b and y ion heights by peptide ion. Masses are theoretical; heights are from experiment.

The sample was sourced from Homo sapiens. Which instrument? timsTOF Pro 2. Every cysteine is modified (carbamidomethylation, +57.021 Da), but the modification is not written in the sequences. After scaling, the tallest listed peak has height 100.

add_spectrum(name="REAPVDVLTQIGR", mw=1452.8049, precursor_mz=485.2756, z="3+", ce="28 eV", m_z=np.array([344.211, 345.224, 357.188, 454.241, 473.283, 553.309, 574.331, 668.336, 687.415, 767.405, 786.483, 880.489, 981.536, 1000.579]), y=np.array([52, 31, 53, 46, 63, 36, 100, 88, 33, 31, 29, 26, 32, 14]), annotation=["y6++", "y3+", "b3+", "b4+", "y4+", "b5+", "y5+", "b6+", "y6+", "b7+", "y7+", "b8+", "b9+", "y9+"])

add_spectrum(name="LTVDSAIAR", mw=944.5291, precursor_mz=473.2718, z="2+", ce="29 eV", m_z=np.array([215.139, 246.156, 359.240, 430.277, 516.266, 517.309, 587.304, 632.336, 731.405, 832.452]), y=np.array([21, 12, 20, 17, 16, 100, 11, 94, 78, 99]), annotation=["b2+", "y2+", "y3+", "y4+", "b5+", "y5+", "b6+", "y6+", "y7+", "y8+"])

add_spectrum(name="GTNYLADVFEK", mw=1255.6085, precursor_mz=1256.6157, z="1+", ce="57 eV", m_z=np.array([423.224, 436.183, 522.292, 549.267, 620.304, 637.319, 708.356, 735.331, 821.440, 834.399, 981.468, 984.504, 1098.547, 1110.510]), y=np.array([72, 23, 100, 50, 39, 60, 59, 58, 72, 95, 28, 38, 48, 89]), annotation=["y3+", "b4+", "y4+", "b5+", "b6+", "y5+", "y6+", "b7+", "y7+", "b8+", "b9+", "y8+", "y9+", "b10+"])